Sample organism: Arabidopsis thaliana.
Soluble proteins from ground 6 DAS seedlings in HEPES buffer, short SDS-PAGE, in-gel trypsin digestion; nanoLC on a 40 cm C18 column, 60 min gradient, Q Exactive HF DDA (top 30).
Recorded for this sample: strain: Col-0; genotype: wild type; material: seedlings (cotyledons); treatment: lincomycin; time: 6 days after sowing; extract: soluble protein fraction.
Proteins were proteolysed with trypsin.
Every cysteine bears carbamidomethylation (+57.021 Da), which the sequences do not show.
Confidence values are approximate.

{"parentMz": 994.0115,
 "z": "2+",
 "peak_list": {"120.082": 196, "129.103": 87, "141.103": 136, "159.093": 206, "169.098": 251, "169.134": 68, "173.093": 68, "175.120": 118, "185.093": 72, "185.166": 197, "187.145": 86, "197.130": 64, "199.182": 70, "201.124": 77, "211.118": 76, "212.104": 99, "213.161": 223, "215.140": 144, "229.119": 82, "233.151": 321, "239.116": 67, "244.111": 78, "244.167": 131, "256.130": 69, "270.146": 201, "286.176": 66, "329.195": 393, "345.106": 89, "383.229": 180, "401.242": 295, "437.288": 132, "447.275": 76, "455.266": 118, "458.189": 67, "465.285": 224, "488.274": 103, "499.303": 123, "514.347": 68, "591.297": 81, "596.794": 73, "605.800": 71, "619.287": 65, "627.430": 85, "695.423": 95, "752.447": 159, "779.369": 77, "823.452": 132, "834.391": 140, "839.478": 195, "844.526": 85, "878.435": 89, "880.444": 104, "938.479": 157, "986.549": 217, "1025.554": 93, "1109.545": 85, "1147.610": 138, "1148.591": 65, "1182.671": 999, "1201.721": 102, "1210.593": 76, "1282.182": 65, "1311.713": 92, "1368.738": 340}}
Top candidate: LDFGWGEPVFSGPVGLPGR
Certainty: 99%
Precursor mass error: +4.3 ppm
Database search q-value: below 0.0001
Labelled peaks: 120.082 (imm(F)), 159.093 (imm(W)), 175.120 (y1), 201.124 (a2), 229.119 (b2), 329.195 (y3), 499.303 (y5), 591.297 (a5), 619.287 (b5), 695.423 (y7), 752.447 (y8), 839.478 (y9), 986.549 (y10), 1182.671 (y12), 1311.713 (y13), 1368.738 (y14)